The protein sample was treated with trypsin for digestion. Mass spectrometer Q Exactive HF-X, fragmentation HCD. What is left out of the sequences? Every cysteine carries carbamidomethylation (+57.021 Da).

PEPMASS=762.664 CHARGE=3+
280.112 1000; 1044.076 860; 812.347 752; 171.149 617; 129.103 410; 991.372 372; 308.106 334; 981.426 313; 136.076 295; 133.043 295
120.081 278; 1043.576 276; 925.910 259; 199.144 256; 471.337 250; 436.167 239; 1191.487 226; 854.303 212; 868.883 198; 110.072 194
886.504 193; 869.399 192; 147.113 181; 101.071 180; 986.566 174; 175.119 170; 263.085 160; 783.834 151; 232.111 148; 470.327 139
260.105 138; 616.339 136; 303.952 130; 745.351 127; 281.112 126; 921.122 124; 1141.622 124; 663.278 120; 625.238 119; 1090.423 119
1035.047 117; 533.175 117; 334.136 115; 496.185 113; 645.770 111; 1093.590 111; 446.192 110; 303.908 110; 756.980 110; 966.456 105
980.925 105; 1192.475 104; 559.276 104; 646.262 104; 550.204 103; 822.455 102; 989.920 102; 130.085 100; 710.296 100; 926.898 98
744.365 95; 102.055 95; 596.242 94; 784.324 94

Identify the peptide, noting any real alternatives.
CFQNLGFEVTVHNDCSCAK - high, 99%

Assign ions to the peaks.
y1 at 147.113, y5 at 625.238, y7 at 854.303, y8 at 991.372, y8++ at 496.185, y9 at 1090.423, y10 at 1191.487, y10++ at 596.242, y11++ at 645.770, y12++ at 710.296, y13++ at 783.834, y14++ at 812.347, y15++ at 868.883, y16++ at 925.910, y17++ at 989.920, b2 at 308.106, b3 at 436.167, b4 at 550.204, b5 at 663.278, y1-H2O at 129.103, y1-NH3 at 130.085, y17-H2O++ at 980.925, y17-NH3++ at 981.426, b4-NH3 at 533.175, b5-NH3 at 646.262, a1 at 133.043, a2 at 280.112, precursor-NH3+++ at 756.980, int GFE at 334.136, imm Q at 101.071, imm E at 102.055, imm H at 110.072, imm F at 120.081

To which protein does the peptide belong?
Caspase-7 (Casp7, P97864), residues 100 to 118.

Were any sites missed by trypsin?
There are none.

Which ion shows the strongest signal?
m/z 280.112 is assigned as a2, that is, the first 2 residues (CF), charge 1+, minus CO.

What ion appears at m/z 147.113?
m/z 147.113 is due to y1, that is, the last residue (K), charge 1+.